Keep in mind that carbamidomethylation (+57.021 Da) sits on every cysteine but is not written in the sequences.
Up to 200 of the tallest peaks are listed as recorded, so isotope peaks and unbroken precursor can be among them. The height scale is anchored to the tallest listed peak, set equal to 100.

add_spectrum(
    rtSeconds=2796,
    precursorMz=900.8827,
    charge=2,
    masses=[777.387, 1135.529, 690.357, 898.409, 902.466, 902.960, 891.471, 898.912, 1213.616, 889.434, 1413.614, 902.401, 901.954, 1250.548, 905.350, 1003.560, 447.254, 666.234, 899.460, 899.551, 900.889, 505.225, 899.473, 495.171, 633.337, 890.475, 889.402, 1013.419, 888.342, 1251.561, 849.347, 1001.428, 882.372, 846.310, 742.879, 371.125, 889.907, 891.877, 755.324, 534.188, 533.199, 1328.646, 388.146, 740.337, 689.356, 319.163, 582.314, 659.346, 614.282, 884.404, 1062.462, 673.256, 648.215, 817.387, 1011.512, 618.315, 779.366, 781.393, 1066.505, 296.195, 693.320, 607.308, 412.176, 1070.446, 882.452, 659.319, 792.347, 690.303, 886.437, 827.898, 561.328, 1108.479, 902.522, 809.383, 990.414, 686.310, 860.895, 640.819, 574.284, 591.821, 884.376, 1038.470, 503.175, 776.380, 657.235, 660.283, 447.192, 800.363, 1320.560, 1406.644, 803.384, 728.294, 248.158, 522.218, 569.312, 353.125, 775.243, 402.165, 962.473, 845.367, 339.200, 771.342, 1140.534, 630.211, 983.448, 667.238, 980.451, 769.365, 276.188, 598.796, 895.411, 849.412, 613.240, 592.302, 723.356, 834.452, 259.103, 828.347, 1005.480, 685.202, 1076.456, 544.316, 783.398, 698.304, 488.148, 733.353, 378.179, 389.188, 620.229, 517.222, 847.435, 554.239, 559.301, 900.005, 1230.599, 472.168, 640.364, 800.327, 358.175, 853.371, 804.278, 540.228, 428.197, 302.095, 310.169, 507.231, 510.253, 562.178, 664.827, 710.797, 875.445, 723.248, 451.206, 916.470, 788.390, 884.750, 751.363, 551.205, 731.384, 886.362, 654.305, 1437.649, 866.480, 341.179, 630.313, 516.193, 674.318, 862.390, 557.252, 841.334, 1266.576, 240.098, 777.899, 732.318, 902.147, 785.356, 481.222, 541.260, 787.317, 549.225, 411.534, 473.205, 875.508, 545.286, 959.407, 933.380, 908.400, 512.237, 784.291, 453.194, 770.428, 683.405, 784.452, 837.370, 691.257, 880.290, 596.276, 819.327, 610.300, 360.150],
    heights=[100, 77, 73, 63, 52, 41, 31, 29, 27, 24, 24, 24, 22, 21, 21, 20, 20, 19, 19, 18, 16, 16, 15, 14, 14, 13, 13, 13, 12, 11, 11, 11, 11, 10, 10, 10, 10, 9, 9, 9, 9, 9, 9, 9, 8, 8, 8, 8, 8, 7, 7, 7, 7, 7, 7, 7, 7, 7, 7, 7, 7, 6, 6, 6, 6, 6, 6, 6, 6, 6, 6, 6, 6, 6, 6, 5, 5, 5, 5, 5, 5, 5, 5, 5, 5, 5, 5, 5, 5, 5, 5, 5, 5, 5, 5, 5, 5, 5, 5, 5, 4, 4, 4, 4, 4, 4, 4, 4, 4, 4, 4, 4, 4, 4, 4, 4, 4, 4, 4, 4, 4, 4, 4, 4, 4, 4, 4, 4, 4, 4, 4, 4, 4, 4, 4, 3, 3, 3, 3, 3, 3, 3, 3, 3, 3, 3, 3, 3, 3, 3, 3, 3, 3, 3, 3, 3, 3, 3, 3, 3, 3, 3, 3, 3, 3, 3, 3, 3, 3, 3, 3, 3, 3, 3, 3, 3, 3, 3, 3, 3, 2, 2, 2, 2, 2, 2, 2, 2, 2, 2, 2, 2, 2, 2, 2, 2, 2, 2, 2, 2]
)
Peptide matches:
  GNSEYDPDFSAIADGDK (confidence 99%)
Modifications: none; Monoisotopic mass: 1799.7486 Da; Precursor mass error: +1.2 ppm; Matched intensity: 17%; Residues the ladder does not order: G1-S3, D8-F9, A13-D14, G15-K17
Annotation: 259.103 [b3] | 319.163 [y3] | 360.150 [a4] | 371.125 [b4-NH3] | 388.146 [b4] | 495.171 [internal SEYD] | 505.225 [y5] | 533.199 [b5-H2O] | 534.188 [b5-NH3] | 551.205 [b5] | 618.315 [y6] | 648.215 [b6-H2O] | 666.234 [b6] | 667.238 [b6 isotope] | 689.356 [y7] | 698.304 [y13-H2O++] | 776.380 [y8] | 891.877 [precursor-H2O++] | 1038.470 [y10] | 1135.529 [y11] | 1250.548 [y12] | 1251.561 [y12 isotope] | 1413.614 [y13]

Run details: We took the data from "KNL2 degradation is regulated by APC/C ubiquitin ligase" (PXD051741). Sample: Arabidopsis thaliana. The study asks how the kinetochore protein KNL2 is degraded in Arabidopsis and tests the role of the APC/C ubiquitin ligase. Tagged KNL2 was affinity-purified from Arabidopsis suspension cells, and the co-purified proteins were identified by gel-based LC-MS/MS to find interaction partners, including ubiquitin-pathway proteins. Sample conditions: extract: IgG bead affinity purification, in-gel tryptic digest. Digestion protease: trypsin. Acquisition instrument: maXis.